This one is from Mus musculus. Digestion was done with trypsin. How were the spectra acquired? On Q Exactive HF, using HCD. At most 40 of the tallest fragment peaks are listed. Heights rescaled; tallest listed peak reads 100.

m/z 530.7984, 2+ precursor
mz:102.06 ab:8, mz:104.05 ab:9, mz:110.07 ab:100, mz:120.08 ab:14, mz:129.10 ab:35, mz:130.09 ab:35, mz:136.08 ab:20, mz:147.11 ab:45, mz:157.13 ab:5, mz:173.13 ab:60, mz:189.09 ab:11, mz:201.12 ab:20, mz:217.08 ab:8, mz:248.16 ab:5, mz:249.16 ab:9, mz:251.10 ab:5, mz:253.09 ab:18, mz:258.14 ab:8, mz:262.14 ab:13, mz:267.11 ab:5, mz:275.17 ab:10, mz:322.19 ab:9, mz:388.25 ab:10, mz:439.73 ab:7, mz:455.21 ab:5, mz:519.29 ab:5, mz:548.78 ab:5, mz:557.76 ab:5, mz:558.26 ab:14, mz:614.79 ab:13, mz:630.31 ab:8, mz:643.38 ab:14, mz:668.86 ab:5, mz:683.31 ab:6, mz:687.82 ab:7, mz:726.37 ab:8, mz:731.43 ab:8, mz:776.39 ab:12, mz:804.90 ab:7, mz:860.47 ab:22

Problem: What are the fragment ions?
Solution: 102.06 -> E immonium | 129.10 -> y1-H2O | 130.09 -> y1-NH3 | 147.11 -> y1 | 173.13 -> a2 | 201.12 -> b2 | 258.14 -> y2-NH3 | 275.17 -> y2 | 388.25 -> y3 | 731.43 -> y6 | 860.47 -> y7

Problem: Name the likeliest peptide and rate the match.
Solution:
  SLEETIIQK (very high, 99%)

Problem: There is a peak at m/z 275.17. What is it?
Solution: The peak at m/z 275.17 is the ion y2, which here means the last 2 residues (QK), charge 1+.

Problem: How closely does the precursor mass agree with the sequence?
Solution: Theoretical m/z = 530.7979, thus error = +1.0 ppm.

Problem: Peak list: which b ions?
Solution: b2.

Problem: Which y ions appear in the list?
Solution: y1, y2, y3, y6 and y7.